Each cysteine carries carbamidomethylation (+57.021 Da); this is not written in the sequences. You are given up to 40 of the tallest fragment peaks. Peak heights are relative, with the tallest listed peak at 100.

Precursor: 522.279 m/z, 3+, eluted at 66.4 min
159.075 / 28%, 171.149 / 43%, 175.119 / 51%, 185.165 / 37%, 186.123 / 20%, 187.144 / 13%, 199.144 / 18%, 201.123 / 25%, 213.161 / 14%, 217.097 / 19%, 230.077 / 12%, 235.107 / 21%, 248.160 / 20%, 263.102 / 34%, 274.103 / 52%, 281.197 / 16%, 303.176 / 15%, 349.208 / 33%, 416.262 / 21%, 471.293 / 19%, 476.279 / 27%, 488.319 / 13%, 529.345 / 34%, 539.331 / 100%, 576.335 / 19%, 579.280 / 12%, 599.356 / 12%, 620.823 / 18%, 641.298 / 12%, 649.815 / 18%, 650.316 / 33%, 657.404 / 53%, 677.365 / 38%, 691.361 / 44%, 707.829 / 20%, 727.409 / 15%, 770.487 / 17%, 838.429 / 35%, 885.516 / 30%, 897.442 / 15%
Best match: GKLTAQQFDNLTTK [90%]
Modified residues: none | Elemental formula: C68H113N19O23 | Monoisotopic mass: 1563.8257 Da | Explained intensity: 22% | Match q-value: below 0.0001 | Source protein: Enoyl-CoA hydratase/isomerase/3-hydroxyacyl-CoA dehydrogenase (SPO0772, Q5LVD0) | Location: 343-356 | Taxon: Ruegeria pomeroyi | Residues whose order the peaks leave open: G1-K2, L3-A5, N10-L11, T13-K14
Annotated peaks: 691.361 y6 | 838.429 y7 | 349.208 y3 | 248.160 y2 | 186.123 b2 | 576.335 y5 | 471.293 b5 | 281.197 b3-H2O | 727.409 b7 | 599.356 b6
Probably mixed in: SADIQLIQR (2+), giving 159.075 b2 | 175.119 y1 | 274.103 b3 | 303.176 y2 | 416.262 y3 | 529.345 y4 | 657.404 y5 | 770.487 y6 | 885.516 y7

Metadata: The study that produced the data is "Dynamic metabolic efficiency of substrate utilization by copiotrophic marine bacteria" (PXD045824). The study covers Alteromonas macleodii and Ruegeria pomeroyi DSS-3. Conditions of this sample: strain: DSS-3; material: cells; medium: acetate. Protease for the digest: trypsin. Acquired on Orbitrap Fusion.